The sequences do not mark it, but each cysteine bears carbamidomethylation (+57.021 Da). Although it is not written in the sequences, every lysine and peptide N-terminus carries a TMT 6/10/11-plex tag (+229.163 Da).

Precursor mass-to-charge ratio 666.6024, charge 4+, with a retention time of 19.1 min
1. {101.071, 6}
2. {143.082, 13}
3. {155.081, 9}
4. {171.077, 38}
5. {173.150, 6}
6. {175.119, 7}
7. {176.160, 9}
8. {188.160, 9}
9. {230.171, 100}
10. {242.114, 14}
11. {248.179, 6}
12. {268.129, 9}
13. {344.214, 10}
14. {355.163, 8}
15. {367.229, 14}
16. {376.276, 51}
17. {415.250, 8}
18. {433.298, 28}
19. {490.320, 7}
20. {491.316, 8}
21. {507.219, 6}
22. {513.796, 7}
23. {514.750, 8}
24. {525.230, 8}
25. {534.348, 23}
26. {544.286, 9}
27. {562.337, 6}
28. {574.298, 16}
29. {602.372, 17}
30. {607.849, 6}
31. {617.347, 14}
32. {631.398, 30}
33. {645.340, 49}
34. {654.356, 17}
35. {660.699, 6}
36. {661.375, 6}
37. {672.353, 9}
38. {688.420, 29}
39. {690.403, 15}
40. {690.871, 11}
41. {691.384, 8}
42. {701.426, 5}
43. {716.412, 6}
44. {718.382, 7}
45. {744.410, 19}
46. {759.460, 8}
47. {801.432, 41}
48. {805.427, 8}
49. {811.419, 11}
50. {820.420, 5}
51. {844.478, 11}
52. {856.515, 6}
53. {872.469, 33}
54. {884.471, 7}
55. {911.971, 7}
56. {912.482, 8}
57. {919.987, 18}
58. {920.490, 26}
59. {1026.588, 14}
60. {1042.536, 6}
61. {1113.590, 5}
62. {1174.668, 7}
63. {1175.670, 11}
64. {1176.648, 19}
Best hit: GETGAVGAP[Oxidation]GAP[Oxidation]GPP[Oxidation]GSP[Oxidation]GPAGPTGK [likely]
Labelled peaks:
1. {101.071, 6} <n/a>
2. {143.082, 13} <int P[Oxidation]G-CO>
3. {155.081, 9} <int GP>
4. {171.077, 38} <int P[Oxidation]G>
5. {173.150, 6} <n/a>
6. {175.119, 7} <n/a>
7. {176.160, 9} <n/a>
8. {188.160, 9} <n/a>
9. {230.171, 100} <tag ion>
10. {242.114, 14} <int GAP[Oxidation]>
11. {248.179, 6} <n/a>
12. {268.129, 9} <int P[Oxidation]GP>
13. {344.214, 10} <n/a>
14. {355.163, 8} <int P[Oxidation]GAP[Oxidation]>
15. {367.229, 14} <n/a>
16. {376.276, 51} <y1>
17. {415.250, 8} <n/a>
18. {433.298, 28} <y2>
19. {490.320, 7} <n/a>
20. {491.316, 8} <n/a>
21. {507.219, 6} <n/a>
22. {513.796, 7} <y9++>
23. {514.750, 8} <n/a>
24. {525.230, 8} <int P[Oxidation]GPP[Oxidation]GS>
25. {534.348, 23} <y3>
26. {544.286, 9} <n/a>
27. {562.337, 6} <n/a>
28. {574.298, 16} <b4>
29. {602.372, 17} <n/a>
30. {607.849, 6} <n/a>
31. {617.347, 14} <a5>
32. {631.398, 30} <y4>
33. {645.340, 49} <b5>
34. {654.356, 17} <n/a>
35. {660.699, 6} <n/a>
36. {661.375, 6} <n/a>
37. {672.353, 9} <n/a>
38. {688.420, 29} <y5>
39. {690.403, 15} <n/a>
40. {690.871, 11} <y13++>
41. {691.384, 8} <n/a>
42. {701.426, 5} <n/a>
43. {716.412, 6} <a6>
44. {718.382, 7} <n/a>
45. {744.410, 19} <b6>
46. {759.460, 8} <y6>
47. {801.432, 41} <b7>
48. {805.427, 8} <n/a>
49. {811.419, 11} <y16++>
50. {820.420, 5} <n/a>
51. {844.478, 11} <a8>
52. {856.515, 6} <y7>
53. {872.469, 33} <b8>
54. {884.471, 7} <n/a>
55. {911.971, 7} <n/a>
56. {912.482, 8} <n/a>
57. {919.987, 18} <n/a>
58. {920.490, 26} <n/a>
59. {1026.588, 14} <y9>
60. {1042.536, 6} <b10>
61. {1113.590, 5} <b11>
62. {1174.668, 7} <n/a>
63. {1175.670, 11} <n/a>
64. {1176.648, 19} <n/a>

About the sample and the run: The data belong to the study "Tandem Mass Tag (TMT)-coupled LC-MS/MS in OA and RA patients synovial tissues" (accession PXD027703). Taxon: Homo sapiens. Synovial tissue lysed in SDT buffer (SDS, Tris, DTT), trypsin digestion, TMT labelling, high pH reversed-phase fractionation into fractions, LC-MS/MS on Q Exactive. Sample conditions: run type: fraction series; material: synovial tissue; mixed groups: rheumatoid arthritis pools and osteoarthritis pools; extract: high pH reversed-phase peptide fraction. Proteolysis was carried out with trypsin. Data were collected with HCD fragmentation on Q Exactive.